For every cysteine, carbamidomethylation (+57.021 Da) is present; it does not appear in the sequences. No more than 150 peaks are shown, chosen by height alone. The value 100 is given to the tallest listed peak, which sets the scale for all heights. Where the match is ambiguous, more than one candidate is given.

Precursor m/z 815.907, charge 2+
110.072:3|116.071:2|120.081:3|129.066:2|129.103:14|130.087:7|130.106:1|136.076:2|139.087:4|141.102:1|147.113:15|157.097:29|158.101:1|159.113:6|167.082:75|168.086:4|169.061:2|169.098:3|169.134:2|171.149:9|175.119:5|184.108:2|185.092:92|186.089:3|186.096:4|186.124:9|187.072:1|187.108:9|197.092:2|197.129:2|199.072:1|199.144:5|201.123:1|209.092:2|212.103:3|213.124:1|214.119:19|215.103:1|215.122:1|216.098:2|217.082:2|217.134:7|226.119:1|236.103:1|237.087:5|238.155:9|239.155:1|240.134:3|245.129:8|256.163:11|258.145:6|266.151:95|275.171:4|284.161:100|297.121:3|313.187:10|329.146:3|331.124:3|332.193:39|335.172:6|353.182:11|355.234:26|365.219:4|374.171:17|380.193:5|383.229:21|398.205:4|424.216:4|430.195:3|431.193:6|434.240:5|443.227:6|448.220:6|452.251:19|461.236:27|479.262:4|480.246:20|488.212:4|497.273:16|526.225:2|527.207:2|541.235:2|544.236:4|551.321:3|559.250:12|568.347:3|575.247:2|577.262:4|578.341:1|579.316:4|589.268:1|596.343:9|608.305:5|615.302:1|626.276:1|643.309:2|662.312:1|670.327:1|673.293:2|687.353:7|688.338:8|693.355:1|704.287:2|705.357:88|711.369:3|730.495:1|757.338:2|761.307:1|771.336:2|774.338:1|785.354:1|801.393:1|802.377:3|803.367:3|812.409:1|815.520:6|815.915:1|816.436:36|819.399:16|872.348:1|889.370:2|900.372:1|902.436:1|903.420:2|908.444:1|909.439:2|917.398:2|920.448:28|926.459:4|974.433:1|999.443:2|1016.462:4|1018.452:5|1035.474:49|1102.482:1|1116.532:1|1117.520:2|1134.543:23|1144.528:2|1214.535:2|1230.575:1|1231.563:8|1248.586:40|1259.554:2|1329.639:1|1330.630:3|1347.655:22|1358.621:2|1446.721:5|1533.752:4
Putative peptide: PSVVNVDTNPFEGQK - very strong
Elemental formula: C71H111N19O25; Calculated mass: 1629.7999 Da; Explained intensity: 83%; Precursor neutral mass: 1629.799 Da; Order not fixed by the main ion series: none
Peak identities: y1 at 147.113; y2 at 275.171; y3 at 332.193; y4 at 461.236; y5 at 608.305; y6 at 705.357; y7 at 819.399; y8 at 920.448; y9 at 1035.474; y10 at 1134.543; y11 at 1248.586; y12 at 1347.655; y13 at 1446.721; y14 at 1533.752; b2 at 185.092; b3 at 284.161; b4 at 383.229; b5 at 497.273; b6 at 596.343; b7 at 711.369; b8 at 812.409; b9 at 926.459; y1-H2O at 129.103; y1-NH3 at 130.087; y2-NH3 at 258.145; y4-H2O at 443.227; y6-H2O at 687.353; y7-H2O at 801.393; y7-NH3 at 802.377; y8-H2O at 902.436; y8-NH3 at 903.420; y9-NH3 at 1018.452; y10-H2O at 1116.532; y10-NH3 at 1117.520; y11-H2O at 1230.575; y11-NH3 at 1231.563; y12-H2O at 1329.639; y12-NH3 at 1330.630; b2-H2O at 167.082; b3-H2O at 266.151; b4-H2O at 365.219; b5-H2O at 479.262; b5-NH3 at 480.246; b6-NH3 at 579.316; b7-H2O at 693.355; b9-H2O at 908.444; b9-NH3 at 909.439; a2 at 157.097; a3 at 256.163; a4 at 355.234; a6 at 568.347; int(SV-CO) at 159.113; int(EG-H2O) at 169.061; int(SV-H2O) at 169.098; int(VV-CO) at 171.149; int(NP-CO) at 184.108; int(GQ) at 186.089; int(VN-CO) at 186.124; int(EG) at 187.072; int(SV) at 187.108; int(DT-H2O) at 199.072; int(VV) at 199.144; int(NP) at 212.103; int(VN) at 214.119; int(VD) at 215.103; int(TN) at 216.098; int(DT) at 217.082; int(PF-CO) at 217.134; int(PF) at 245.129; int(VVN) at 313.187; int(NVD) at 329.146; int(DTN) at 331.124; int(PFE) at 374.171; int(NVDT) at 430.195; int(PFEG) at 431.193; int(NPFE) at 488.212; int(PFEGQ) at 559.250; F immonium at 120.081; y1-H2O 13C at 130.106; a2 13C at 158.101; b2-H2O 13C at 168.086; b2 13C at 186.096; int(VN) 13C at 215.122

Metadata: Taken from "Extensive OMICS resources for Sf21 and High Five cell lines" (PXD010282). Organisms in this study: Spodoptera frugiperda and Trichoplusia ni. enzyme=trypsin. Fragments with a clear isotope pattern were recalculated as singly charged ions.